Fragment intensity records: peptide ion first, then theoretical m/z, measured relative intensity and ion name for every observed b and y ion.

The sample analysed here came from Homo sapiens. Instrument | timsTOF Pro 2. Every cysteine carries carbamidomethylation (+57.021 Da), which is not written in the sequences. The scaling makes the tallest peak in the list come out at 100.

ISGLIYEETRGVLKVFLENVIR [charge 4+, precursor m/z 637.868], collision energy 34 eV
(501.314 100) "y4",
(630.357 71) "y5",
(743.441 76) "y6",
(822.501 79) "y14²⁺",
(890.509 54) "y7",
(989.578 34) "y8",
(1033.076 67) "y17²⁺",
(1081.596 46) "b19²⁺"

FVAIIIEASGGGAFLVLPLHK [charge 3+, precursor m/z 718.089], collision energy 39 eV
(247.144 39) "b2",
(284.172 100) "y2",
(318.181 59) "b3",
(397.256 35) "y3",
(431.265 42) "b4",
(494.309 89) "y4",
(544.349 21) "b5",
(576.350 29) "y11²⁺",
(607.393 40) "y5",
(648.377 71) "y13²⁺",
(657.433 64) "b6",
(683.896 41) "y14²⁺",
(706.461 46) "y6",
(748.417 76) "y15²⁺",
(786.476 35) "b7",
(804.959 35) "y16²⁺",
(819.545 40) "y7",
(857.513 33) "b8",
(861.501 38) "y17²⁺",
(918.043 45) "y18²⁺",
(944.545 28) "b9",
(953.562 39) "y19²⁺",
(966.614 64) "y8",
(1037.651 19) "y9",
(1094.672 20) "y10",
(1115.609 25) "b12",
(1151.693 32) "y11",
(1208.715 29) "y12",
(1295.747 5) "y13",
(1366.784 32) "y14",
(1495.827 16) "y15",
(1608.911 24) "y16"

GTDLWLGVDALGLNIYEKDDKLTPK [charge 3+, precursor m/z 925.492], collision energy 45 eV
(244.166 7) "y2",
(274.103 24) "b3",
(345.213 8) "y3",
(387.187 26) "b4",
(458.297 5) "y4",
(537.295 4) "y9²⁺",
(573.267 31) "b5",
(586.392 12) "y5",
(618.827 6) "y10²⁺",
(675.369 3) "y11²⁺",
(686.351 36) "b6",
(701.419 7) "y6",
(732.391 10) "y12²⁺",
(743.372 11) "b7",
(788.933 6) "y13²⁺",
(816.446 11) "y7",
(817.443 8) "y14²⁺",
(842.441 18) "b8",
(873.985 13) "y15²⁺",
(909.504 25) "y16²⁺",
(944.541 4) "y8",
(957.468 5) "b9",
(967.017 33) "y17²⁺",
(980.015 8) "b18²⁺",
(1016.552 30) "y18²⁺",
(1028.505 3) "b10",
(1037.528 2) "b19²⁺",
(1045.062 100) "y19²⁺",
(1073.584 4) "y9",
(1101.604 61) "y20²⁺",
(1141.589 6) "b11",
(1194.644 20) "y21²⁺",
(1215.631 7) "b22²⁺",
(1236.647 7) "y10",
(1251.186 4) "y22²⁺",
(1266.155 5) "b23²⁺",
(1308.700 5) "y23²⁺",
(1349.731 2) "y11",
(1463.774 2) "y12",
(1576.858 2) "y13",
(1633.880 2) "y14"

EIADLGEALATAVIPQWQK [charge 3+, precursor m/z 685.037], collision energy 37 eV
(343.685 39) "y5²⁺",
(429.198 28) "b4",
(461.251 21) "y3",
(542.282 17) "b5",
(571.322 22) "y10²⁺",
(589.309 48) "y4",
(599.304 33) "b6",
(686.362 100) "y5",
(728.346 22) "b7",
(799.383 21) "b8",
(799.446 30) "y6",
(898.515 17) "y7",
(912.467 23) "b9",
(969.552 26) "y8",
(983.504 24) "b10",
(1070.599 53) "y9",
(1084.552 15) "b11",
(1141.636 26) "y10"

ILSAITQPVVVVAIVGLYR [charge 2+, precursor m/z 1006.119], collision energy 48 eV
(227.175 35) "b2",
(314.207 36) "b3",
(385.245 78) "b4",
(498.329 33) "b5",
(508.288 22) "y4",
(599.376 43) "b6",
(607.356 22) "y5",
(720.440 28) "y6",
(727.435 100) "b7",
(791.477 11) "y7",
(890.546 35) "y8",
(989.614 32) "y9",
(1022.624 14) "b10",
(1088.683 19) "y10",
(1187.751 26) "y11",
(1284.804 38) "y12",
(1412.862 9) "y13",
(1513.910 18) "y14"